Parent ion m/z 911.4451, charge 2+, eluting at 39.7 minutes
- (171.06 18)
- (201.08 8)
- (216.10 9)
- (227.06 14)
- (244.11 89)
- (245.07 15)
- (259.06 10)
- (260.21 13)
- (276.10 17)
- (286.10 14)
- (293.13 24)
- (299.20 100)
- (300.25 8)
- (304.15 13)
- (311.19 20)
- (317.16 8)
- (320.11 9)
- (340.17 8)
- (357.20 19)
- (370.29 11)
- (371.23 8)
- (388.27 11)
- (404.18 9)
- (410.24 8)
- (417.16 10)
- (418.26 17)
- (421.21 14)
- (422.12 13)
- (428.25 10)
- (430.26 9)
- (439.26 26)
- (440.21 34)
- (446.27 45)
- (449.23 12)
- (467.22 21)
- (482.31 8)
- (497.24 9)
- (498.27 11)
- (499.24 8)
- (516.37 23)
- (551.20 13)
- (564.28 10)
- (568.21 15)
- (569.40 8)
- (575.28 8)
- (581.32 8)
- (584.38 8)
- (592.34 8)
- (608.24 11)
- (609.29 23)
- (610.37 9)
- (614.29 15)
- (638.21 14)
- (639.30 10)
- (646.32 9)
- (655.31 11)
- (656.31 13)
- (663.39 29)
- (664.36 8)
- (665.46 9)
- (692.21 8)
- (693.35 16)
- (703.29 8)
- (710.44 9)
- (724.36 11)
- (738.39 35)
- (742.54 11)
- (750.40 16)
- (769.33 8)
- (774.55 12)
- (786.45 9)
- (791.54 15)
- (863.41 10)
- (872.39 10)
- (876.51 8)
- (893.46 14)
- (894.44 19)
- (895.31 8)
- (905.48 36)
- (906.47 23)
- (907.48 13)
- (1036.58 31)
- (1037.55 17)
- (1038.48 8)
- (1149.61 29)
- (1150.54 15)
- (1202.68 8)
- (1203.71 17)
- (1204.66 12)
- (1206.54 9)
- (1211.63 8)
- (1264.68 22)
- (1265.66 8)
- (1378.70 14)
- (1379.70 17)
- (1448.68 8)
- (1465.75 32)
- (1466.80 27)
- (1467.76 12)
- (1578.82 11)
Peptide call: DQLSNDLMNQFQQLK, secure, 99%
PTMs: none | Chemical formula: C77H124N22O27S | Calculated monoisotopic mass: 1820.8727 Da | Mass error: +1.6 ppm | Matched intensity: 37% | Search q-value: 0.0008 | Measured neutral mass: 1820.876 Da | Order not shown by the fragments: D1-Q2, L14-K15
Peak identities:
a_2 216.10
b_2-NH3 227.06
b_2 244.11
y_2 260.21
b_3-NH3 340.17
b_3 357.20
y_3-H2O 370.29
y_3 388.27
y_4-H2O 498.27
y_4 516.37
y_9^2 575.28
b_6-H2O 655.31
b_6-NH3 656.31
y_5 663.39
y_5+i 664.36
b_7-NH3 769.33
b_7 786.45
y_6 791.54
y_7 905.48
y_7+i 906.47
y_8 1036.58
y_8+i 1037.55
y_9 1149.61
y_9+i 1150.54
y_10 1264.68
y_10+i 1265.66
y_11 1378.70
y_12-NH3 1448.68
y_12 1465.75
y_12+i 1466.80
y_13 1578.82

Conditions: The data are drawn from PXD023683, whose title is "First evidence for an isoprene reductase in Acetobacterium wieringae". Conditions of this sample: organism: enrichment culture (Acetobacterium wieringae and Comamonas sp.); material: cells; medium: H2/bicarbonate minimal medium; treatment: no isoprene; time: 10 days. The peptides come from proteins digested with trypsin. Instrument = Orbitrap Fusion Lumos; fragmentation = HCD. Fragment masses are of low resolution, good to about 0.5 m/z.